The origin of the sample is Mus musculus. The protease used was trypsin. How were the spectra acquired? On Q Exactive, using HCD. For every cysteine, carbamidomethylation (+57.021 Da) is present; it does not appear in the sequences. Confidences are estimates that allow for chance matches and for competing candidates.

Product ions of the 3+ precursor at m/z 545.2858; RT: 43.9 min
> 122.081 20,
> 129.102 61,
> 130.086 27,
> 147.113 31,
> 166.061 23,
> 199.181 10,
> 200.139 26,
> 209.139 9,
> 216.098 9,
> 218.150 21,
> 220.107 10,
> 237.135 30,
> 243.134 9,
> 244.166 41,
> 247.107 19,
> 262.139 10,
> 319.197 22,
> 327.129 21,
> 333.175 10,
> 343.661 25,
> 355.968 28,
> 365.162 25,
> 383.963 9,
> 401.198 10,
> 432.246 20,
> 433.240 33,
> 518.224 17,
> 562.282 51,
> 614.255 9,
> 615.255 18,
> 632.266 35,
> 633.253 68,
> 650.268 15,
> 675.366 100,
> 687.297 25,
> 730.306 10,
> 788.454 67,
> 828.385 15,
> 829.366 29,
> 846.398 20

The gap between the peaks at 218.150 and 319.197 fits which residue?
Observed 101.047, residue mass 101.048, matched to threonine (T).

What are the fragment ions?
m/z 147.113: y1
m/z 218.150: y2
m/z 319.197: y3
m/z 433.240: y4
m/z 562.282: y5
m/z 675.366: y6
m/z 788.454: y7
m/z 846.398: b7
m/z 129.102: y1-H2O
m/z 130.086: y1-NH3
m/z 200.139: y2-H2O
m/z 518.224: b4-NH3
m/z 632.266: b5-H2O
m/z 633.253: b5-NH3
m/z 730.306: b6-NH3
m/z 365.162: b6-H2O++
m/z 828.385: b7-H2O
m/z 829.366: b7-NH3
m/z 216.098: NT internal
m/z 243.134: LE internal

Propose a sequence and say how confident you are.
QYKDDPVILENTAK (confidence 99%)

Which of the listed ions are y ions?
y1, y2, y3, y4, y5, y6 and y7.

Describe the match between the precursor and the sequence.
Against the calculated m/z of 545.2859, the error is -0.2 ppm.